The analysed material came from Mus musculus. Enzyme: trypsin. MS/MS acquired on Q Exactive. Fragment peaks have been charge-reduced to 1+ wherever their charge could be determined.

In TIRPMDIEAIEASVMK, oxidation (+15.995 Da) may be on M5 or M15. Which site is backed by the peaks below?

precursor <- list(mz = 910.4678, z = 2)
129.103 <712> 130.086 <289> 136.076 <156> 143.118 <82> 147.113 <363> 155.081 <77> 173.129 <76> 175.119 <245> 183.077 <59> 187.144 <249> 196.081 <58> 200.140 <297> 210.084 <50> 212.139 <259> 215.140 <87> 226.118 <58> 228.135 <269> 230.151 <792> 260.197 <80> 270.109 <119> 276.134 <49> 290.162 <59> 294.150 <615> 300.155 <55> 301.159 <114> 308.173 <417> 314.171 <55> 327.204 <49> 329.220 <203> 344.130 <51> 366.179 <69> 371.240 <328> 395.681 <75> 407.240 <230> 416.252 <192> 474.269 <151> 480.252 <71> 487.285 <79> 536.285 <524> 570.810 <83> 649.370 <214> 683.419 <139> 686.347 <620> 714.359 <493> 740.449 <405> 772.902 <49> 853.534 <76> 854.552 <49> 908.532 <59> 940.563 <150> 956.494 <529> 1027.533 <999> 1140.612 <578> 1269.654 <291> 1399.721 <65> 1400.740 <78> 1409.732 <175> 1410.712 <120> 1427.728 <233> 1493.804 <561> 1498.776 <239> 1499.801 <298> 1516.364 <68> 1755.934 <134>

The assignment to M15 agrees with y2 at 294.150, b9 at 1027.533 and b10 at 1140.612, while the assignment to M5 does not. The site is M15, that is, TIRPMDIEAIEASVM(+15.99)K.

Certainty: high, 99%
Annotated peaks: 147.113 is y1 | 294.150 is y2 | 480.252 is y4 | 215.140 is b2 | 371.240 is b3 | 714.359 is b6 | 956.494 is b8 | 1027.533 is b9 | 1140.612 is b10 | 570.810 is b10++ | 1269.654 is b11 | 1427.728 is b13 | 129.103 is y1-H2O | 130.086 is y1-NH3 | 230.151 is y2-CH4SO | 329.220 is y3-CH4SO | 416.252 is y4-CH4SO | 1409.732 is b13-H2O | 1410.712 is b13-NH3 | 187.144 is a2 | 314.171 is internal-IEA | 344.130 is internal-PMD